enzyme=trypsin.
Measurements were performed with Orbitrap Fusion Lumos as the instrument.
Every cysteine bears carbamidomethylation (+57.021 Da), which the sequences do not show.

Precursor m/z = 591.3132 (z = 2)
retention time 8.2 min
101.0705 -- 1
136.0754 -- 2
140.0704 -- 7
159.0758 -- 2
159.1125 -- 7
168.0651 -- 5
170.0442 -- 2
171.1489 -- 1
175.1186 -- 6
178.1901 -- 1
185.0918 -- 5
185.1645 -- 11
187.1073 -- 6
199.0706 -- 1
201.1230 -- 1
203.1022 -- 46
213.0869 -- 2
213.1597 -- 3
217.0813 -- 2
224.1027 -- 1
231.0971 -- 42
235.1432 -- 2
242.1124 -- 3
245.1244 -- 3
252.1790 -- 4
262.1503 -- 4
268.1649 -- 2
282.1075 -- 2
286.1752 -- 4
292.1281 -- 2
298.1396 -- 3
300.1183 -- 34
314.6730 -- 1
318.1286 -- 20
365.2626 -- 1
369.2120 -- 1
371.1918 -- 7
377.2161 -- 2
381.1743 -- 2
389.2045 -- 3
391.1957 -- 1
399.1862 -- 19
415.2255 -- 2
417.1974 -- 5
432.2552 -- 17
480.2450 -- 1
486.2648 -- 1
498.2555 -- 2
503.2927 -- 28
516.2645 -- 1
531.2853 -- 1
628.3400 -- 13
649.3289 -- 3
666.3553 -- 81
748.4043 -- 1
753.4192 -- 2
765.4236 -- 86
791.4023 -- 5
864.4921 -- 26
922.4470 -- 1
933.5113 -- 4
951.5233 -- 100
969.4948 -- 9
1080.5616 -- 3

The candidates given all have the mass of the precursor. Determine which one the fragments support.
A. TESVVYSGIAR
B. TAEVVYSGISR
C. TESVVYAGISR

C. Matching b and y ions: 11 for A, 4 for B and 13 for C.

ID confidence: 99%
Fragment annotation: 136.0754 (imm(Y)), 159.1125 (internal-SV-CO), 175.1186 (y1), 187.1073 (internal-SV), 199.0706 (internal-ES-H2O), 201.1230 (internal-IS), 203.1022 (a2), 213.0869 (b2-H2O), 217.0813 (internal-ES), 231.0971 (b2), 245.1244 (y2-NH3), 262.1503 (y2), 268.1649 (internal-SVV-H2O), 286.1752 (internal-SVV), 292.1281 (internal-YAG), 300.1183 (b3-H2O), 318.1286 (b3), 389.2045 (a4), 391.1957 (internal-VYAG), 399.1862 (b4-H2O), 415.2255 (y4-NH3), 417.1974 (b4), 432.2552 (y4), 486.2648 (y5-NH3), 498.2555 (b5-H2O), 503.2927 (y5), 516.2645 (b5), 649.3289 (y6-NH3), 666.3553 (y6), 748.4043 (y7-NH3), 765.4236 (y7), 864.4921 (y8), 933.5113 (y9-H2O), 951.5233 (y9), 1080.5616 (y10)